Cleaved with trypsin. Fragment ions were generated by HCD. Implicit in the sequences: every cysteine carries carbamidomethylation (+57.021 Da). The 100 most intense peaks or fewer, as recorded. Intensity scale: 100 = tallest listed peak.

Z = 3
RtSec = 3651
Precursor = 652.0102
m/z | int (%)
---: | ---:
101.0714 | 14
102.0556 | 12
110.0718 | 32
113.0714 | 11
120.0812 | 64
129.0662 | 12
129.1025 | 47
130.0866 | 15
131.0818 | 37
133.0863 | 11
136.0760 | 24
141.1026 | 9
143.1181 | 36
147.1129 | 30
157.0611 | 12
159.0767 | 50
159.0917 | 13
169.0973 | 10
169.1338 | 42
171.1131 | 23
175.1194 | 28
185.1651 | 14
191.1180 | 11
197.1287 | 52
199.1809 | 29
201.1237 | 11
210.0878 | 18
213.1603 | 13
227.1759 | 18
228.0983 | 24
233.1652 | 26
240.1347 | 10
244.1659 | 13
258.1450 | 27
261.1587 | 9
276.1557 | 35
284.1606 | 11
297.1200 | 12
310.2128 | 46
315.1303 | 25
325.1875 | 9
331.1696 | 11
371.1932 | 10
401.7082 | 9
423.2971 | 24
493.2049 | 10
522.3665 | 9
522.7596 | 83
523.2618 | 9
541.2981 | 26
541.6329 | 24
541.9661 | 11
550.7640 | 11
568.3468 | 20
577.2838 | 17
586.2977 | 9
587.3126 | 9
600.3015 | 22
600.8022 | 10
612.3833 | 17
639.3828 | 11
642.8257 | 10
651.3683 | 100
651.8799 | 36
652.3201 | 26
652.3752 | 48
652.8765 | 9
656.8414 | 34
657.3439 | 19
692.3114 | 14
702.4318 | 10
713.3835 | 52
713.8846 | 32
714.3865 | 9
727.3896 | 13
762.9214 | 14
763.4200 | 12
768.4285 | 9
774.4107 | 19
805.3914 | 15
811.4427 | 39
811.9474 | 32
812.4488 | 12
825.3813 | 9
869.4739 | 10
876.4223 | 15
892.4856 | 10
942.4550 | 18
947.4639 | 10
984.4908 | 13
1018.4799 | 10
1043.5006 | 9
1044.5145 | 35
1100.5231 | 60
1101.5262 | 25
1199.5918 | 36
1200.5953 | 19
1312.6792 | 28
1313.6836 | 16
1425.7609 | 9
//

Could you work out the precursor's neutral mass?
1953.009 Da = 3 × (m/z − 1.00728).

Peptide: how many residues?
Its length is 19 residues.

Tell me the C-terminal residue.
K, that is, lysine.

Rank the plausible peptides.
ASSSPVILVGTHLDVSDEK [near certain, 99%]

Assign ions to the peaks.
y1 = 147.1129, y2 = 276.1557, y5 = 577.2838, y6 = 692.3114, y7 = 805.3914, y8 = 942.4550, y9 = 1043.5006, y10 = 1100.5231, y10++ = 550.7640, y11 = 1199.5918, y11++ = 600.3015, y12 = 1312.6792, y12++ = 656.8414, y13 = 1425.7609, y13++ = 713.3835, y14++ = 762.9214, y15++ = 811.4427, b2 = 159.0767, y1-H2O = 129.1025, y1-NH3 = 130.0866, y2-H2O = 258.1450, b3-H2O = 228.0983, b4-H2O = 315.1303, a2 = 131.0818, internal SPV = 284.1606, internal PVI = 310.2128, internal SSPV = 371.1932, internal PVIL = 423.2971, internal PVILV = 522.3665, immonium E = 102.0556, immonium H = 110.0718, y11++ M+1 = 600.8022, y12++ M+1 = 657.3439, y13++ M+1 = 713.8846, y13++ M+2 = 714.3865, y14++ M+1 = 763.4200, y15++ M+1 = 811.9474, y15++ M+2 = 812.4488, y10 M+1 = 1101.5262, y11 M+1 = 1200.5953, y12 M+1 = 1313.6836

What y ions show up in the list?
y1, y2, y5, y6, y7, y8, y9, y10, y11, y12, y13, y14 and y15.

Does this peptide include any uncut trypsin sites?
No site was missed.

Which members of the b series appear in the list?
b2.

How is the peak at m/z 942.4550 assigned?
m/z: 942.4550 | Ion: y8 | Description: the last 8 residues (HLDVSDEK), charge 1+